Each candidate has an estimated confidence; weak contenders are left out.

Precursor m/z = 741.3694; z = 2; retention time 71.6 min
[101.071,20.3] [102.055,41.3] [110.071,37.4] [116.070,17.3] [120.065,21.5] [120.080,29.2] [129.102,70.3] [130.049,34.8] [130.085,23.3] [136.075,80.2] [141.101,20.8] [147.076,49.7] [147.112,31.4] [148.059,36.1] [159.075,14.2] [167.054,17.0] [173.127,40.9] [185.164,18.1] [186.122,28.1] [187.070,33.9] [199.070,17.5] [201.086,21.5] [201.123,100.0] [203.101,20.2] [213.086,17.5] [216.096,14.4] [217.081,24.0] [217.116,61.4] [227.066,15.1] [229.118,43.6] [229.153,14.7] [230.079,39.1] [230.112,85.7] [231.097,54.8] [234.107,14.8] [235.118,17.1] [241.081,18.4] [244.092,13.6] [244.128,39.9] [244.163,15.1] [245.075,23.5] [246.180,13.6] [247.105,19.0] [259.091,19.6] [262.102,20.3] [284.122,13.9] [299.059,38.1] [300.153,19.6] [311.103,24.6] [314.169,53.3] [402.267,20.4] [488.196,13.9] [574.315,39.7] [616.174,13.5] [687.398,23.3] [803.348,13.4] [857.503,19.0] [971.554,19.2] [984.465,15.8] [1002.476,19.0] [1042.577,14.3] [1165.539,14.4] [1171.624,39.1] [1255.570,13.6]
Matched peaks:
- Y immonium, 136.075
- y1-H2O, 129.102
- E immonium, 102.055
- y6, 574.315
- y12, 1171.624
- y1, 147.112
- b2, 311.103
- y7, 687.398
- y1-NH3, 130.085
- y4, 402.267
- y10, 971.554
- y9, 857.503
- b2-CH4SO, 247.105
- y2-NH3, 229.153
- y11, 1042.577
- y2, 246.180
Peptide call: YM[+15.9949]EANGLLGN[+0.9840]GVVK
Confidence: 0.95
Elemental formula: C64H104N16O22S
Monoisotopic mass: 1480.7232 Da
Precursor mass error: +0.7 ppm
Matched intensity: 27%
Species: Blautia producta

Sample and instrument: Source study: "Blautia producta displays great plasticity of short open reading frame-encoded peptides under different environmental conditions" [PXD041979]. Sample source (organism): Blautia producta ATCC 27340 = DSM 2950. Sample details: strain: DSM 2950; genome: CP039126; material: cells; time: exponential phase; medium: YCFA; extract: low-molecular-weight fraction, basic depletion (ACN/TEAB). Proteolysis: trypsin. Frag. method: HCD.